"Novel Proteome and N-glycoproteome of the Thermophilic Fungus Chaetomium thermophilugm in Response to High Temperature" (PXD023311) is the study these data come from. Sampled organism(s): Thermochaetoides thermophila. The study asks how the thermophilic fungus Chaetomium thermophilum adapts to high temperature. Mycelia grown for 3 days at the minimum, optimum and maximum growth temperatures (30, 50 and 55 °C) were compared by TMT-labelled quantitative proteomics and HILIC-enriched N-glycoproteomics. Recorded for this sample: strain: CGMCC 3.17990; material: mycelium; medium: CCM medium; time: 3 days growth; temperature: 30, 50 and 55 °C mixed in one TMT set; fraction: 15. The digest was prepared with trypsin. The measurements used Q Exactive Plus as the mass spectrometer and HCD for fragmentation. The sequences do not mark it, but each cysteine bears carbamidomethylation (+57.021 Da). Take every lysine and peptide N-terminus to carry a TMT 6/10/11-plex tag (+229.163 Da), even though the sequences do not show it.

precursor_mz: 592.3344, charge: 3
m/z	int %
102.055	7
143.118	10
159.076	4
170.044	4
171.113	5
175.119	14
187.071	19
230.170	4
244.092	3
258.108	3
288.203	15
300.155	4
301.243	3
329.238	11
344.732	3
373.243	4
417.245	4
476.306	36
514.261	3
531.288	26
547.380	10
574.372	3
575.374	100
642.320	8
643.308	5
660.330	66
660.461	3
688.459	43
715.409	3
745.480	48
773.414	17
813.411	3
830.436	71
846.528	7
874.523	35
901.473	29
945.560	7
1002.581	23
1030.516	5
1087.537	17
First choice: VFVIGEAGIENELR
Confidence in the match: 99%
Error: -0.8 ppm | Intensity explained: 97% | Source protein: 4-nitrophenylphosphatase (CTHT_0025390, G0S5Y7) | Position in protein: 81-94 | Taxon: Chaetomium thermophilum | Order not shown by the fragments: none
Peak labels:
b3+: 575.37
y7+: 830.44
y5+: 660.33
b5+: 745.48
b4+: 688.46
b2+: 476.31
b6+: 874.52
y8+: 901.47
y4+: 531.29
b8+: 1002.58
int. GE: 187.07
y6+: 773.41
y10+: 1087.54
y2+: 288.20
y1+: 175.12
b1+: 329.24
a3+: 547.38
int. IG-CO: 143.12
y5-H2O+: 642.32
E immonium: 102.06
a6+: 846.53
b7+: 945.56
int. IG: 171.11
y5-NH3+: 643.31
y9+: 1030.52
int. IGE: 300.16
cleaved tag: 230.17
int. GE-CO: 159.08
y3+: 417.25
a4+: 660.46
y7-NH3+: 813.41
int. GEA: 258.11
y4-NH3+: 514.26
a1+: 301.24
int. EN: 244.09